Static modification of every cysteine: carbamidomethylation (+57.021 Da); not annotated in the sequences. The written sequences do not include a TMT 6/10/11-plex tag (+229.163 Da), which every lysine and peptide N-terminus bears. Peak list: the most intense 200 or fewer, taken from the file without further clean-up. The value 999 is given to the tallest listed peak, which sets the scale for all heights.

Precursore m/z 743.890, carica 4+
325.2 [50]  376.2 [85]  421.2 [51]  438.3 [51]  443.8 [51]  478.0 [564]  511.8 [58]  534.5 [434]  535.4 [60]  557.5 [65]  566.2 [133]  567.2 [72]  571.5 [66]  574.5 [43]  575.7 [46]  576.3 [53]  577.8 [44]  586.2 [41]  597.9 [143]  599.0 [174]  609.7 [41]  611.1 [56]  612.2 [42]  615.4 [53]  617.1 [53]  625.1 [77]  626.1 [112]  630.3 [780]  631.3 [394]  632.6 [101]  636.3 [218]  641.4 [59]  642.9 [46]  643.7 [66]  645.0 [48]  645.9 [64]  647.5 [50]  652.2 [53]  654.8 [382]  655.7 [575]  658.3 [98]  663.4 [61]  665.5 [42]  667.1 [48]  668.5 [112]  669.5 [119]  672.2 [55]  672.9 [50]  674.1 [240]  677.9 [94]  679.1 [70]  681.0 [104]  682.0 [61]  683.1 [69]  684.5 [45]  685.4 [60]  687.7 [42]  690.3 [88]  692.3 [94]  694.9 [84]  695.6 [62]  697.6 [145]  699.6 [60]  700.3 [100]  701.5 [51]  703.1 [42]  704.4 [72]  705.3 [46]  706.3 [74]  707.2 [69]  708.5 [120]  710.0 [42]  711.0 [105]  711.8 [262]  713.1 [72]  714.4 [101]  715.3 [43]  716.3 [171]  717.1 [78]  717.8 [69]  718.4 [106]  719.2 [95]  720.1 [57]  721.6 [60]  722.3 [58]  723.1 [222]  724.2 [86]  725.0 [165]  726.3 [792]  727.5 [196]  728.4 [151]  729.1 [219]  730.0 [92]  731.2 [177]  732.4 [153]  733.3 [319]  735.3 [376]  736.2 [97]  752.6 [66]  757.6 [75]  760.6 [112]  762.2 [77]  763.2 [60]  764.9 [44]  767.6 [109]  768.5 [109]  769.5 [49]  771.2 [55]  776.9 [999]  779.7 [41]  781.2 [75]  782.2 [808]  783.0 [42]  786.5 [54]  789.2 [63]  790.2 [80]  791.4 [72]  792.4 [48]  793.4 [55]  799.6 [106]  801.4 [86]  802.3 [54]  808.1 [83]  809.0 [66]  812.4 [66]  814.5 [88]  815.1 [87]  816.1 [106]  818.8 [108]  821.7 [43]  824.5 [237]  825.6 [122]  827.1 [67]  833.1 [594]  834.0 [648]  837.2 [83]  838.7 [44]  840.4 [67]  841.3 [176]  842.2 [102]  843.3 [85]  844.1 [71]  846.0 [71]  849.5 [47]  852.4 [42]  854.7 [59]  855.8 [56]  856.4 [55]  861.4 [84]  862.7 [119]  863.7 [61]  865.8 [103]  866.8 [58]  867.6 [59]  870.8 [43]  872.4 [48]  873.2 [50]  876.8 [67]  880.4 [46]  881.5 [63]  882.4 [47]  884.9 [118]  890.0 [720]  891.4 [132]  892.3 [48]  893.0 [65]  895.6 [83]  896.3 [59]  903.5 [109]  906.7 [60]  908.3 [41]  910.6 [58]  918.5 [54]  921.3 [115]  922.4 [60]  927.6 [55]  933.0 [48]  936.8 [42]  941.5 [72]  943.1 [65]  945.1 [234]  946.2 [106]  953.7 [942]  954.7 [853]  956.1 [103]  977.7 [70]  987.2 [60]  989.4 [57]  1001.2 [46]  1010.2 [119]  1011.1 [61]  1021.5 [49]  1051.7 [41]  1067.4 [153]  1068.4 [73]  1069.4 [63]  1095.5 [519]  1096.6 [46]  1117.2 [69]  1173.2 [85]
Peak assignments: y(12)++ = 726.3 | y(14)++ +IT = 833.1 | y(16)++ +QL = 953.7 | y(17)++ +I = 1010.2 | y(20)+++ +PNL = 782.2 | b(4) = 630.3 | b(14)++ = 862.7 | b(4) iso1 = 631.3
Assignment: DDAVPNLIQLITNSVEM[Oxidation]HAYTVQR, 90%
Mods: oxidation on M17
Calculated monoisotopic mass: 2971.5276 Da
Matched intensity: 18%
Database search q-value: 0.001
Source protein: AP-1 complex subunit gamma-1 (Ap1g1, P22892)
Residues: 435-458
Observed mass: 2971.531 Da
Residues the ladder does not order: D1-V4, P5-L7, Q9-L10, I11-T12, N13-S14, V15-R24

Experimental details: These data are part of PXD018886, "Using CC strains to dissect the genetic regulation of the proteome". Sampled organism(s): Mus musculus. Conditions of this sample: material: liver; strain: Collaborative Cross inbred strains (mixed); mixed: 10 Collaborative Cross mice of both sexes plus pooled reference channel. Proteins were proteolysed with trypsin. Run on Orbitrap Fusion Lumos, fragmented with CID. Fragment masses are of low resolution, good to about 0.5 m/z.